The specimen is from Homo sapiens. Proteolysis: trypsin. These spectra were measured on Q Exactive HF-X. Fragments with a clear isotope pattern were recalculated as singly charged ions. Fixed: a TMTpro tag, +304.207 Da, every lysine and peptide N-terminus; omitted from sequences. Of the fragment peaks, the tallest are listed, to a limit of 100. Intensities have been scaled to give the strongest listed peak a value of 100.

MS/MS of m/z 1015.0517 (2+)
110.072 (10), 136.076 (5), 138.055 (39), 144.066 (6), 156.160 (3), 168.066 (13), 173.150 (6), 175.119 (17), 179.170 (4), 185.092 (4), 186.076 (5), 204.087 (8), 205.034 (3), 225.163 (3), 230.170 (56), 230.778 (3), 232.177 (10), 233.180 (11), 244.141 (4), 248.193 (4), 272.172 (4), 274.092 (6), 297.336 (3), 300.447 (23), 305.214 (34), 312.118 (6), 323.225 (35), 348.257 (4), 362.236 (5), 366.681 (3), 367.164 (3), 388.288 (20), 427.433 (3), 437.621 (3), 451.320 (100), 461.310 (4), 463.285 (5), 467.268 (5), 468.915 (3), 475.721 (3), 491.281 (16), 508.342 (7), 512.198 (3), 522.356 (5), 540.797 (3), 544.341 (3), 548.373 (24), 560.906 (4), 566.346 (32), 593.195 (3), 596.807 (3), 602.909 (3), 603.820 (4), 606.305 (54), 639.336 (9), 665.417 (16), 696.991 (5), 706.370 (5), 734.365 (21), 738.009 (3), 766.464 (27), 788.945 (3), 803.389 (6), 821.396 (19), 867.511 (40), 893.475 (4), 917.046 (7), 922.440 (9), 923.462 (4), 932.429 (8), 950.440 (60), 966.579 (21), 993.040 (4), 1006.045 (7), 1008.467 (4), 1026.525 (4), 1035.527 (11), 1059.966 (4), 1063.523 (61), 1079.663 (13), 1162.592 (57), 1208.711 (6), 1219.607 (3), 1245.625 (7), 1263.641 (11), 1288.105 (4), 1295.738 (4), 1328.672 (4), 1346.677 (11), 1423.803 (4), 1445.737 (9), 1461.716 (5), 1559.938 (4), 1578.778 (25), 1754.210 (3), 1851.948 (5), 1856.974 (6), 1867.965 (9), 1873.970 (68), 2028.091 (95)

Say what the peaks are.
y1 at 451.32, y2 at 566.35, y3 at 665.42, y4 at 766.46, y5 at 867.51, y6 at 966.58, y7 at 1079.66, y8 at 1208.71, y9 at 1295.74, y10 at 1423.80, b1 at 362.24, b2 at 491.28, b3 at 606.31, b4 at 734.37, b5 at 821.40, b6 at 950.44, b7 at 1063.52, b8 at 1162.59, b9 at 1263.64, b12 at 1578.78, b5-H2O at 803.39, b6-H2O at 932.43, b9-H2O at 1245.63, b10-H2O at 1346.68, b11-H2O at 1445.74, a2 at 463.29, a4 at 706.37, a6 at 922.44, a7 at 1035.53, parent-H2O²⁺ at 1006.05, tag ion at 305.21

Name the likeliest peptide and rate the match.
GEDQSELVTTVDK
Confidence: 0.99

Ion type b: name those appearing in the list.
b1, b2, b3, b4, b5, b6, b7, b8, b9 and b12.

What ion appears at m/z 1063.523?
m/z 1063.523 is identified as b7, representing the first 7 residues (GEDQSEL), charge 1+.

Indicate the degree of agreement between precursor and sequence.
Error in ppm: +0.8 (calculated m/z 1015.0509).

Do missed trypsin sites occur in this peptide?
Zero.